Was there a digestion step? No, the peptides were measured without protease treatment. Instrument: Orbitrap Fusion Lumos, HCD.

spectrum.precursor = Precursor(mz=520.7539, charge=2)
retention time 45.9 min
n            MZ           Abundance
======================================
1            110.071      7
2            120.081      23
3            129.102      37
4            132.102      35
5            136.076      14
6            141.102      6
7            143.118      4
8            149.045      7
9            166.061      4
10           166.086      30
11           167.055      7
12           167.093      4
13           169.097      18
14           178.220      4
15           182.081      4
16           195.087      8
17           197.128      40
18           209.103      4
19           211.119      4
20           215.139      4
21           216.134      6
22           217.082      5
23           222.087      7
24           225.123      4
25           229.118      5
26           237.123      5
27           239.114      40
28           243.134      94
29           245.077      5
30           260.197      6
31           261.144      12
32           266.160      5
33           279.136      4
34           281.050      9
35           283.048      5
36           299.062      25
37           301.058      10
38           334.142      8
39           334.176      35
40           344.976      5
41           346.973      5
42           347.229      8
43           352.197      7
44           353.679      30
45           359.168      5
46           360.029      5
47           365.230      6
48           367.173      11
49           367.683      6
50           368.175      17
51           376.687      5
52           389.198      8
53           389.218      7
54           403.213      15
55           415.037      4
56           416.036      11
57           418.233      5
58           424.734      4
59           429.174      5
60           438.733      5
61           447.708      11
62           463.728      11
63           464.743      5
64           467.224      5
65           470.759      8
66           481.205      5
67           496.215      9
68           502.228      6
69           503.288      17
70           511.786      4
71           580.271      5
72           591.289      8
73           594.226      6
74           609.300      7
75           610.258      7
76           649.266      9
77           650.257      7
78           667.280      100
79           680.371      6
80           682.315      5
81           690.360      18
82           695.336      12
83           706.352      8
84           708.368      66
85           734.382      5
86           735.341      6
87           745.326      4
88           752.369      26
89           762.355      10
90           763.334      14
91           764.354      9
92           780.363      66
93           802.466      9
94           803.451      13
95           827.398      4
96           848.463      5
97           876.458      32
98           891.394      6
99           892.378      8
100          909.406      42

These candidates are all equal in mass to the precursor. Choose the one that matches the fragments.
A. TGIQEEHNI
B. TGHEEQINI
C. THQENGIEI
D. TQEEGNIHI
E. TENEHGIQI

Choice C, THQENGIEI.

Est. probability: 99%
Matched peaks: 132.102 y1 | 261.144 y2 | 239.114 b2 | 367.173 b3 | 496.215 b4 | 610.258 b5 | 667.280 b6 | 334.142 b6 2+ | 780.363 b7 | 909.406 b8 | 243.134 y2-H2O | 649.266 b6-H2O | 650.257 b6-NH3 | 762.355 b7-H2O | 763.334 b7-NH3 | 891.394 b8-H2O | 892.378 b8-NH3 | 211.119 a2 | 752.369 a7 | 429.174 QENG internal | 110.071 immonium H
Further peaks fit a co-eluting peptide: KHVEDVPAF (2+), giving 166.086 y1 | 237.123 y2 | 266.160 b2 | 334.176 y3 | 365.230 b3 | 609.300 b5 | 708.368 b6 | 876.458 b8